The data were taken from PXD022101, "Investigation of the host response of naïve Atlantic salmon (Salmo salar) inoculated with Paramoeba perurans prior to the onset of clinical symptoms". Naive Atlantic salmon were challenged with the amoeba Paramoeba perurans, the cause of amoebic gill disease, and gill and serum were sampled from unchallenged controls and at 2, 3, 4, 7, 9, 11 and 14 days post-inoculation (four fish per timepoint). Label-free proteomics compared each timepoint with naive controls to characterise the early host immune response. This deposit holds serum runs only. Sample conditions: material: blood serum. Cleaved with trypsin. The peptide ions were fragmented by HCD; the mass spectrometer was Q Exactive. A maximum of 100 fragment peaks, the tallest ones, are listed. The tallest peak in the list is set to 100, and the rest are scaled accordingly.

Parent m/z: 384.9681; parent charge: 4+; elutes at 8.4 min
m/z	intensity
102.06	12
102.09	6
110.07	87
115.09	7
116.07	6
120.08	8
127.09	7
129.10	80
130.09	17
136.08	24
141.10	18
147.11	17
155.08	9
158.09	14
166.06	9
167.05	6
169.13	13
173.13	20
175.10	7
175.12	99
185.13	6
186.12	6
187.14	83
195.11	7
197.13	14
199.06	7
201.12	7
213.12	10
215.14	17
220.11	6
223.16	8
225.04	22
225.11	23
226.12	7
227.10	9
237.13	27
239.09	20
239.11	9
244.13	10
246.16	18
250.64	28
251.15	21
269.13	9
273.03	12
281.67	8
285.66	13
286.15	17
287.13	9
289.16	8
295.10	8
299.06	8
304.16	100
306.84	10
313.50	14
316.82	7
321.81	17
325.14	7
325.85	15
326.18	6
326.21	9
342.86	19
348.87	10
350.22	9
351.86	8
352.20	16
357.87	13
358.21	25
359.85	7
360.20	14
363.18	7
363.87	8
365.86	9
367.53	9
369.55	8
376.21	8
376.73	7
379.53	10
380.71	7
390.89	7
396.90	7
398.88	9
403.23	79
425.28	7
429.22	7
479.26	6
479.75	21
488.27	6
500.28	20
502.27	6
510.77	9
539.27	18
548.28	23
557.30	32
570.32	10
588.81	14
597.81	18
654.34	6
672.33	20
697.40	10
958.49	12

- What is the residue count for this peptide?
  Peptide length = 13 residues.

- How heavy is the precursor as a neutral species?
  Neutral mass: 1535.843 Da; formula: (m/z − 1.00728) × 4.

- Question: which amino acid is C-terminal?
  It is arginine (R).

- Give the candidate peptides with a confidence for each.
  KTIVHTK(cam)DGPVER - 0.90

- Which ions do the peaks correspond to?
  304.16 = y2, 175.12 = y1, 110.07 = Imm-H, 187.14 = int. TI-28, 403.23 = y3, 557.30 = y5, 250.64 = y4(2+), 237.13 = int. VH, 548.28 = y9(2+), 479.75 = y8(2+), 672.33 = y6, 500.28 = y4, 539.27 = y9-18(2+), 597.81 = y10(2+), 286.15 = y2-18, 215.14 = int. TI, 158.09 = y1-17, 588.81 = y10-18(2+), 197.13 = int. PV, 169.13 = int. PV-28, 958.49 = y8, 102.06 = Imm-E, 213.12 = b2-17, 239.11 = int. HT, 365.86 = y9(3+), 350.22 = int. IVH, 155.08 = int. GP, 398.88 = y10(3+), 326.21 = b3-17, 510.77 = b9-17(2+), 287.13 = y2-17, 281.67 = b5-17(2+), 425.28 = b4-17, 429.22 = y7(2+), 380.71 = prec-17(4+), 127.09 = int. GP-28